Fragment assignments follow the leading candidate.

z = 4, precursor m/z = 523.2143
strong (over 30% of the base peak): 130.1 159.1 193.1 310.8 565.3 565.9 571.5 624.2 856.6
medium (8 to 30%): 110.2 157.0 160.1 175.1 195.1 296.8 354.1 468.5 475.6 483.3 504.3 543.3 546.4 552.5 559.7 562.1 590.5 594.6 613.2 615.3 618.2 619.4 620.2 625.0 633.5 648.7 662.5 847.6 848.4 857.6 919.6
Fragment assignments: y2 +SS at 193.1, y13++ at 648.7, b2 +HG at 195.1, b6 at 483.3, b7++ +H at 310.8, b8++ +S at 354.1, b13++ at 615.3, b16+++ +HGS at 504.3, b18+++ +GS at 552.5, b19++ +G at 856.6, b19+++ at 571.5, b20+++ +W at 633.5, b21+++ +S at 662.5, y2-H2O at 175.1, b19-H2O++ at 847.6, Imm-W at 159.1
Match: HGSGSGHSSSYGQHGSGSGWSS
Confidence: confident, 99%
Error: +0.5 ppm | Intensity explained: 46% | Backbone bonds with an ion: 11 of 21 | Protein match: Hornerin (HRNR, Q86YZ3) | Species: Homo sapiens | Neutral mass: 2088.828 Da | Peptide ends: one end was not made by the enzyme | Order taken from the database: H1-G2, S3-G6, S10-Q13, H14-S16, G17-S18

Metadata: Species sampled: Homo sapiens. Sample details: material: neuron-derived exosomes from blood plasma; clinical group: Parkinson disease; extract: L1CAM immunocapture, S-trap tryptic digest. Protein digestion was performed with trypsin. MS/MS on Orbitrap Fusion, fragmentation by HCD. Fragments were measured at unit resolution, so match them within 0.5 m/z.